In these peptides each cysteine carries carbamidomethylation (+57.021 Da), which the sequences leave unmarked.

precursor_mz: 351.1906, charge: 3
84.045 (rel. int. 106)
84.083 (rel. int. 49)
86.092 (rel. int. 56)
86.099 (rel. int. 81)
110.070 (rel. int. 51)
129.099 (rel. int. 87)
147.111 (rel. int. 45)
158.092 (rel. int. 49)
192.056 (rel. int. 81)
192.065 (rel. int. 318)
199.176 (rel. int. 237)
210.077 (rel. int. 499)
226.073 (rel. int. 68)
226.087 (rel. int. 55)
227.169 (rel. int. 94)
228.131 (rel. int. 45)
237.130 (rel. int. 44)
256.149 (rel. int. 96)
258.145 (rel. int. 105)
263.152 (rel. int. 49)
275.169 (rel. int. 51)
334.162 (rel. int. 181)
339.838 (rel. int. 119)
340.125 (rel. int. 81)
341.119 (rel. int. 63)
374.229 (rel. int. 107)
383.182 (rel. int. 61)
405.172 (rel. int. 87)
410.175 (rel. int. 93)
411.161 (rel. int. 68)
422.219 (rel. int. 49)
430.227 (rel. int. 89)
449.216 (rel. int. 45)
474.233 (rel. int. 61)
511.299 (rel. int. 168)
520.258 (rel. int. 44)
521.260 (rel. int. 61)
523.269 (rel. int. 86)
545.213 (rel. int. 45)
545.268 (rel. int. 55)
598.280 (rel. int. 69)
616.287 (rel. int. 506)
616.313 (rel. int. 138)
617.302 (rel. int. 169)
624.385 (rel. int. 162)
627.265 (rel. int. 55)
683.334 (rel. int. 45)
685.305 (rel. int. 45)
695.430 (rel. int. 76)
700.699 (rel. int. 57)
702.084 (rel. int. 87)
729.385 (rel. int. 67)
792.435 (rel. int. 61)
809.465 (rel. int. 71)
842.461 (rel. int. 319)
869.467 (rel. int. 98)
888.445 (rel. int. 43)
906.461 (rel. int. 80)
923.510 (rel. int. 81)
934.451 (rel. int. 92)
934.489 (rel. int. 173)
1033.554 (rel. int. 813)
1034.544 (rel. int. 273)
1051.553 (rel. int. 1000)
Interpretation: QNNALHVQK
Probability: 0.99
Modifications: none | Mass error: -6.7 ppm | Explained intensity: 19% | Source protein: Protein-L-isoaspartate O-methyltransferase (pcm, A0AAE7DVS3) | Protein's organism: Helicobacter pylori | Order not fixed by the main ion series: H6-V7
Identified fragments:
147.111 → y1
275.169 → y2
511.299 → y4
256.149 → y4 2+
624.385 → y5
695.430 → y6
809.465 → y7
923.510 → y8
258.145 → y2-NH3
792.435 → y7-NH3
906.461 → y8-NH3
340.125 → b3-NH3
410.175 → b4-H2O
411.161 → b4-NH3
523.269 → b5-H2O
888.445 → b8-NH3
84.045 → imm(Q-NH3)
86.099 → imm(L/I)
110.070 → imm(H)

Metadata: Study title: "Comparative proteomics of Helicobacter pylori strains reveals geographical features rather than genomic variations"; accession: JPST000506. Peptides were generated by digestion with trypsin.